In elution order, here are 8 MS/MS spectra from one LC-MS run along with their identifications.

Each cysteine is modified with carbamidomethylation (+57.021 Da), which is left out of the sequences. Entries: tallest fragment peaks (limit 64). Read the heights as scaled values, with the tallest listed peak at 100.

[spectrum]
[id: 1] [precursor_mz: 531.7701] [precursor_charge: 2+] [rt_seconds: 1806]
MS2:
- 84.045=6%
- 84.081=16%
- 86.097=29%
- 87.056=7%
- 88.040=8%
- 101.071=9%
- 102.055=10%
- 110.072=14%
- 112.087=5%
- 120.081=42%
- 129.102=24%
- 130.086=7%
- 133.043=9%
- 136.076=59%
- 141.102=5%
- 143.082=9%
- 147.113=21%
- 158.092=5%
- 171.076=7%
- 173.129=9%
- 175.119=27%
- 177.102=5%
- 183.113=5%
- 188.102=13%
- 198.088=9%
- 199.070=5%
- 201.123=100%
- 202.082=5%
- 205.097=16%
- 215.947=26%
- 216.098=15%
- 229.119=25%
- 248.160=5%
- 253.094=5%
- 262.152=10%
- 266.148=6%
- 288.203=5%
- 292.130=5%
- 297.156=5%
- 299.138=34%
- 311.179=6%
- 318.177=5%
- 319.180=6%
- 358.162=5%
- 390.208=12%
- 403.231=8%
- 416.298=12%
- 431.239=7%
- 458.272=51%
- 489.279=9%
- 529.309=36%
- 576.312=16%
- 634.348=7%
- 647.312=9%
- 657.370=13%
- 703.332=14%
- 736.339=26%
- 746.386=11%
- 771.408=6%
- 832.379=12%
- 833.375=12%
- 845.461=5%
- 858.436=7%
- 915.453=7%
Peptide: FGSNQAPVSR
Confidence: very strong, 99%
Calculated monoisotopic mass: 1061.5254 Da; Error: +0.2 ppm; Backbone bonds with an ion: 8 of 9; Measured neutral mass: 1061.526 Da; Stretches of unproven order: P7-V8
Peaks accounted for:
y4 458.272
immonium F 120.081
y5 529.309
y1 175.119
b2 205.097
y6 657.370
y2 262.152
immonium Q 101.071
immonium N 87.056
y8 858.436
y9 915.453
immonium Q-17 84.045
y7 771.408
y1-17 158.092
b3 292.130
a2 177.102
internal QAP 297.156
immonium R-17 112.087

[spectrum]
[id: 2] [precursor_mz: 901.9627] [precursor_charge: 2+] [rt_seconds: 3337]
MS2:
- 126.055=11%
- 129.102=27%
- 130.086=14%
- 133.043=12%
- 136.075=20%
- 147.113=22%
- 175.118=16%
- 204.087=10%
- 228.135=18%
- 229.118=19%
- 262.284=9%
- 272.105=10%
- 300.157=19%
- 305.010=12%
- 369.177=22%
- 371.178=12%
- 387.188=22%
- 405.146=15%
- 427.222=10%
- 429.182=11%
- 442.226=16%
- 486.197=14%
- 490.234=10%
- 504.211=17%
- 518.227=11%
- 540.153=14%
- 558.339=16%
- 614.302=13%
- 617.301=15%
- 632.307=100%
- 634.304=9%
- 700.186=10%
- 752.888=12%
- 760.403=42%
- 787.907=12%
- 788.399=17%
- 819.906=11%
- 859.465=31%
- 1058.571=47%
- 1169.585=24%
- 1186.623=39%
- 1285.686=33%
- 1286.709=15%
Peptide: LEAGM[Oxidation]VQAQVKPCLDK
Confidence: strong, 90%
Calculated monoisotopic mass: 1801.9066 Da; Error: +2.3 ppm; Backbone bonds with an ion: 7 of 15; Measured neutral mass: 1801.911 Da; Stretches of unproven order: L1-M5, A8-Q9, P12-D15
Peaks accounted for:
y5 632.307
y9 1058.571
y6 760.403
y10 1186.623
y11 1285.686
y7 859.465
y1-18 129.102
y10-17 1169.585
y1 147.113
internal LD 229.118
internal VQ 228.135
b6 617.301
internal EAGM[Oxidation] 405.146
internal PCLD 486.197
y1-17 130.086
y5-18 614.302
immonium C(cam) 133.043
b15-18^2 819.906
b5 518.227
a5 490.234

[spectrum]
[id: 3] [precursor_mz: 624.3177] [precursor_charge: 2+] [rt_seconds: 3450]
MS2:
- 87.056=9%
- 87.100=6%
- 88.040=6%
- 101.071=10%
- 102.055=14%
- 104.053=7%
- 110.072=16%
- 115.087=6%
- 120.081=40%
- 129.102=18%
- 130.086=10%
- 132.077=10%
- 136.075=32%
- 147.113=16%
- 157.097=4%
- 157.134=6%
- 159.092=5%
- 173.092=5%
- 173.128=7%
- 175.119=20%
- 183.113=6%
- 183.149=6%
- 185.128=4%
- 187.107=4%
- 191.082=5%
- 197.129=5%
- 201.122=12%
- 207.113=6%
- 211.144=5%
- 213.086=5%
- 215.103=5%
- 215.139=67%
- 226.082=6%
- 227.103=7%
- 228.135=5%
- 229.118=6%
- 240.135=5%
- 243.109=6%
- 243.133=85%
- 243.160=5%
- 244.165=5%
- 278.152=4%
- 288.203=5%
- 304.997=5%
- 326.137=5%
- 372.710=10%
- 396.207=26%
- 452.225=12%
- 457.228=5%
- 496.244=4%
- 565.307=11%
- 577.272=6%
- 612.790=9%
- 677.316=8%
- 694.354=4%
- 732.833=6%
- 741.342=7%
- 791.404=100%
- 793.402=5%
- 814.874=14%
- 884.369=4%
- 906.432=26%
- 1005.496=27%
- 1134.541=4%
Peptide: LEVDPELGGYR
Confidence: very strong, 99%
Calculated monoisotopic mass: 1246.6194 Da; Error: +1.2 ppm; Backbone bonds with an ion: 8 of 10; Measured neutral mass: 1246.621 Da; Stretches of unproven order: G8-Y10
Peaks accounted for:
y7 791.404
b2 243.133
a2 215.139
immonium Y 136.075
y9 1005.496
y7^2 396.207
y8 906.432
y1 175.119
immonium E 102.055
internal EV-28 201.122
y4 452.225
y5 565.307
internal PE 227.103
immonium D 88.040
internal EV 229.118
internal VD 215.103
internal DP 213.086
b4 457.228
internal LGG 228.135
y6 694.354
internal VD-28 187.107
y10 1134.541

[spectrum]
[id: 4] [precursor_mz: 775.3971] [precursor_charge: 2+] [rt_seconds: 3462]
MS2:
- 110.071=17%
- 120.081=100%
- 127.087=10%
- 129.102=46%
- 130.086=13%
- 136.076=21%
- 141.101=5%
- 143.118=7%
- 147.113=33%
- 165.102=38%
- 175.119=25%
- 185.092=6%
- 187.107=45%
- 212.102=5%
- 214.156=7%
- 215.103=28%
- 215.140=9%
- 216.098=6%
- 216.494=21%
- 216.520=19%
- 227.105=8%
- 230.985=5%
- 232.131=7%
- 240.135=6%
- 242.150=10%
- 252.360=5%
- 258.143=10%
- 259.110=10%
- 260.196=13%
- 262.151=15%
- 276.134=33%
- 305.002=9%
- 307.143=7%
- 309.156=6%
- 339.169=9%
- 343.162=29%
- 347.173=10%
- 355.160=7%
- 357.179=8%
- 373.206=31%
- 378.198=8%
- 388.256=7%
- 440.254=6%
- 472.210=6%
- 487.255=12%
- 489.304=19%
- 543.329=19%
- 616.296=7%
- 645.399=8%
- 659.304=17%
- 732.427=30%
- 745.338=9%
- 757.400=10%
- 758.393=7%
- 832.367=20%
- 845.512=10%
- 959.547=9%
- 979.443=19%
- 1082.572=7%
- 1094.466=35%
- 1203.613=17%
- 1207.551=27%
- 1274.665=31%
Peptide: FQADENISGVTQLK
Confidence: very strong, 99%
Calculated monoisotopic mass: 1548.7784 Da; Error: +0.8 ppm; Backbone bonds with an ion: 10 of 13; Measured neutral mass: 1548.780 Da; Stretches of unproven order: F1-Q2, D4-E5, G9-V10
Peaks accounted for:
immonium F 120.081
y1-18 129.102
b2 276.134
y1 147.113
y12 1274.665
y7 732.427
y4 489.304
y11 1203.613
y2 260.196
y1-17 130.086
b3 347.173
y8 845.512
internal ISG 258.143
b2-17 259.110
internal ENI-18 339.169
y9 959.547
internal ENI 357.179
y6 645.399
y3 388.256
internal ISG-18 240.135

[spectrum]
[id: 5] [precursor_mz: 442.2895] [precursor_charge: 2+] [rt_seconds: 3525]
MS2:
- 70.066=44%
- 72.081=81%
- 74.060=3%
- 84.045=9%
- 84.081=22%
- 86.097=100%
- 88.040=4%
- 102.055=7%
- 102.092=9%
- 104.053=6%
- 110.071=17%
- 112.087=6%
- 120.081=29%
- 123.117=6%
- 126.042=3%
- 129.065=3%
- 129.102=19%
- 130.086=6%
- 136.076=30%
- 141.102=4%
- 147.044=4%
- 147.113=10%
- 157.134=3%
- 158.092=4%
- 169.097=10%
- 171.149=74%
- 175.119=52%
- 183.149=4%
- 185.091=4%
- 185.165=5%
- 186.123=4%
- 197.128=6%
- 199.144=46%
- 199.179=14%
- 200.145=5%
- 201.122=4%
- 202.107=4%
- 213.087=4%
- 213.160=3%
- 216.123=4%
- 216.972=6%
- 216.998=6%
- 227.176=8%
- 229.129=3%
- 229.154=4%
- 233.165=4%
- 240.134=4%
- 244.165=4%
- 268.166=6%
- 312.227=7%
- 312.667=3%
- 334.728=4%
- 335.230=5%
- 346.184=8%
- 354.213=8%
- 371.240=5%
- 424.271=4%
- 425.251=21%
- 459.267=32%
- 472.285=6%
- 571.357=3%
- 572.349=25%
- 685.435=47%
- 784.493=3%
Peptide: VVLLLNGR
Confidence: very strong, 99%
Calculated monoisotopic mass: 882.5651 Da; Error: -0.7 ppm; Backbone bonds with an ion: 5 of 7; Measured neutral mass: 882.564 Da; Stretches of unproven order: N6-G7
Peaks accounted for:
immonium L/I 86.097
immonium V 72.081
a2 171.149
y1 175.119
y6 685.435
b2 199.144
y4 459.267
y5 572.349
internal LL-28 199.179
y3 346.184
internal LL 227.176
b3 312.227
immonium R-17 112.087
internal VL-28 185.165
y1-17 158.092
internal VL 213.160

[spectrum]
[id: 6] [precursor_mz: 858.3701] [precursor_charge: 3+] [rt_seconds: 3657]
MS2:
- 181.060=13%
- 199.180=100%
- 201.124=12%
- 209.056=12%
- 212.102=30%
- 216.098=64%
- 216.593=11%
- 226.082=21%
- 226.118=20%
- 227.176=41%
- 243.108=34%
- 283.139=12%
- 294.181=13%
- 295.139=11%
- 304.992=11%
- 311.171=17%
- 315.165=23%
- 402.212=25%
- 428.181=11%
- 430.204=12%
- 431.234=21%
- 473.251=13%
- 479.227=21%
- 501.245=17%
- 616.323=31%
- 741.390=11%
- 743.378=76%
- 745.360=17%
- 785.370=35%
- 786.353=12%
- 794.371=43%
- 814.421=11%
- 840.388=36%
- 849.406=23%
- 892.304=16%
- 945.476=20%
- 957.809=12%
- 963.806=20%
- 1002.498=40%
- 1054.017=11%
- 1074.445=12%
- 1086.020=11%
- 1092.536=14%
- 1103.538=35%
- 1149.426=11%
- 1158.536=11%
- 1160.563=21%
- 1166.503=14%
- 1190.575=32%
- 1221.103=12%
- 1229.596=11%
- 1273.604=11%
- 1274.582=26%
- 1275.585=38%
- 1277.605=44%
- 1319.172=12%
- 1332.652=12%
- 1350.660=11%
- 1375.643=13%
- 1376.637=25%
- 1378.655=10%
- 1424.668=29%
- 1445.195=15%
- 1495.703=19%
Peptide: NQGQCGSCWAFSSTGSLEGQHFK
Confidence: very strong, 99%
Calculated monoisotopic mass: 2572.0860 Da; Error: +1.0 ppm; Backbone bonds with an ion: 14 of 22; Measured neutral mass: 2572.088 Da; Stretches of unproven order: N1-Q2, G3-Q4, C5-C8, S16-L17, G19-Q20, F22-K23
Peaks accounted for:
y12 1277.605
y9 1002.498
y10 1103.538
b2 243.108
y11 1190.575
y5 616.323
y13 1424.668
y3 431.234
b2-17 226.082
y8 945.476
y14 1495.703
y6 745.360
b8 892.304
y8^2 473.251
y2 294.181
b4 428.181
b10 1149.426

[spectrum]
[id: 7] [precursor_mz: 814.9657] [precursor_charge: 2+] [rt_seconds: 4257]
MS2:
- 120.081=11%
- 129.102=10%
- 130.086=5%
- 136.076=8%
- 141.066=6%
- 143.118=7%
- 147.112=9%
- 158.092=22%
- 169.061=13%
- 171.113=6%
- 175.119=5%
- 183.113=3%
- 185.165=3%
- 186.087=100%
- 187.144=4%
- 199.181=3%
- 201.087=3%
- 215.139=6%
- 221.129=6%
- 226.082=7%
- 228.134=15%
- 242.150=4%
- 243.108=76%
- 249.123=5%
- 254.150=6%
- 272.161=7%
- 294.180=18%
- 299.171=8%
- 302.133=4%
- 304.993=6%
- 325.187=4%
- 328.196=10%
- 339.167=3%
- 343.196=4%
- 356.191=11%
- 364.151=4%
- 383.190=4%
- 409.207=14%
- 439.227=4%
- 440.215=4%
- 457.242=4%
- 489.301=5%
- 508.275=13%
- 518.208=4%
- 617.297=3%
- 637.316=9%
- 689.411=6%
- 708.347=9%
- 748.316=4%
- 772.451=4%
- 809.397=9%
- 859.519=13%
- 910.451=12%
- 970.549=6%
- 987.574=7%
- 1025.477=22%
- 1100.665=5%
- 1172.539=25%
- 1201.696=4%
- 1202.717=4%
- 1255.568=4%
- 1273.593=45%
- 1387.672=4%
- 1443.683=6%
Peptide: LNAETLQGLTVTQIK
Confidence: strong, 90%
Calculated monoisotopic mass: 1627.9145 Da; Error: +1.4 ppm; Backbone bonds with an ion: 9 of 14; Measured neutral mass: 1627.917 Da; Stretches of unproven order: L1-N2, G8-L9, T10-V11, T12-I14
Peaks accounted for:
b2 228.134
y8 859.519
y1-18 129.102
y1 147.112
b3 299.171
y9 987.574
y6 689.411
y9-17 970.549
y1-17 130.086
y10 1100.665
y4 489.301
y11 1201.696

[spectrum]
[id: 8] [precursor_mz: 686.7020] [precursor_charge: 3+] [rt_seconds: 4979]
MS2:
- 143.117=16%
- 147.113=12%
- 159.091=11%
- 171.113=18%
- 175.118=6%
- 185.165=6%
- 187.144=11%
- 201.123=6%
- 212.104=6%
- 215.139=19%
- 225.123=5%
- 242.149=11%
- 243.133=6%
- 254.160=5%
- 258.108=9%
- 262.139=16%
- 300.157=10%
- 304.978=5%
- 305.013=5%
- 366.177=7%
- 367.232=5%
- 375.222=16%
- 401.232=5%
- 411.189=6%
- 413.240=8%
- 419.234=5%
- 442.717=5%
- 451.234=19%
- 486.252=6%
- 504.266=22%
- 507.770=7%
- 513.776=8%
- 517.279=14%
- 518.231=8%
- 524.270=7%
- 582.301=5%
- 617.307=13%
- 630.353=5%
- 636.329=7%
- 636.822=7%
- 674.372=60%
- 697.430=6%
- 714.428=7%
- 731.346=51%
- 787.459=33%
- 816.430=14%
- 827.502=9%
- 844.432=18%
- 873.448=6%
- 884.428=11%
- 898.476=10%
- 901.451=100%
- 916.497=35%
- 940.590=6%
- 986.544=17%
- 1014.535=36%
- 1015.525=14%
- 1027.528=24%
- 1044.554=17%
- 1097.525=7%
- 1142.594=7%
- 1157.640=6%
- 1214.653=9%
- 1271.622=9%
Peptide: RPFTDNLGLQELGIELDK
Confidence: very strong, 99%
Calculated monoisotopic mass: 2057.0793 Da; Error: +2.4 ppm; Backbone bonds with an ion: 14 of 17; Measured neutral mass: 2057.084 Da; Stretches of unproven order: R1-P2, T4-D5, G13-I14
Peaks accounted for:
b8 901.451
y6 674.372
b6 731.346
b9 1014.535
y8 916.497
y7 787.459
y9-17 1027.528
y4 504.266
b8^2 451.234
internal EL-28 215.139
internal LG 171.113
b7 844.432
a9 986.544
y9 1044.554
internal LG-28 143.117
y2 262.139
y3 375.222
a7 816.430
b5 617.307
y1 147.113
b8-17 884.428
internal LQ 242.149
internal ELG 300.157
internal QE 258.108
b11 1271.622
y11 1214.653
internal ELGI 413.240
y9-18^2 513.776
b6^2 366.177
b9^2 507.770
b10 1142.594
b11^2 636.329
internal EL 243.133
y4-18 486.252
y10 1157.640
internal EL-18 225.123
b3 401.232
b8-17^2 442.717
b2 254.160

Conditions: The digestion used trypsin. Instrument: Q Exactive HF-X; fragmentation: HCD.